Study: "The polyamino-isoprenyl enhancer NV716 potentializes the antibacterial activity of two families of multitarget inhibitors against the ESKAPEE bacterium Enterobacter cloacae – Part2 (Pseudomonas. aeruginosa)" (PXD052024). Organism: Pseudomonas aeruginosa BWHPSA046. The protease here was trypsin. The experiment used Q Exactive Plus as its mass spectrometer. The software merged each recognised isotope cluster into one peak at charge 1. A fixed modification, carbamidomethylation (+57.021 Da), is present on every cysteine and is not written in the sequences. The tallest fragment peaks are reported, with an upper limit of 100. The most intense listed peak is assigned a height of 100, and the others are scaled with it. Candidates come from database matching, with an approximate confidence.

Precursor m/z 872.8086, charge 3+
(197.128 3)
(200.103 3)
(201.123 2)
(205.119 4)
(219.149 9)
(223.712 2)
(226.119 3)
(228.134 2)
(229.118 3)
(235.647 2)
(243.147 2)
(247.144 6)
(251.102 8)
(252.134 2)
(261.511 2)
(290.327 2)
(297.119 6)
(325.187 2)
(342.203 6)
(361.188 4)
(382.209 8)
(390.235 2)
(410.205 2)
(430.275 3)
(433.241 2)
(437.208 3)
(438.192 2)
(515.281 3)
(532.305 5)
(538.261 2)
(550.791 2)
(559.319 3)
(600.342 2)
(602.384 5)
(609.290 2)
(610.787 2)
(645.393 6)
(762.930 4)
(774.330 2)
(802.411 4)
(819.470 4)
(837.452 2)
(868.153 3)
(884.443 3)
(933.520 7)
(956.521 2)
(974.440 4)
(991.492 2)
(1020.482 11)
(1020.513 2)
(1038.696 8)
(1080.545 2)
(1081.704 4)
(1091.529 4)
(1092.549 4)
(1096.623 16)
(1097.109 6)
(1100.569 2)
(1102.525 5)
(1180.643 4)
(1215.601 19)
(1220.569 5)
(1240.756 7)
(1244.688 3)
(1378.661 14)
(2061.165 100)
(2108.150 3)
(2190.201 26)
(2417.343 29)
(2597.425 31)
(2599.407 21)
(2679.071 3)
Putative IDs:
1. QAGGLEPVEVLLVSPSRPLDEIAAR, likely
Observed mass: 2615.404 Da
Peak annotations:
200.103	b2
228.134	int. GGL
297.119	b4-17
342.203	int. EVL
410.205	b5-17
430.275	y4
538.261	b6-18
559.319	y5
1180.643	y22^2
1244.688	y24^2
2061.165	y19
2190.201	y20
2417.343	y23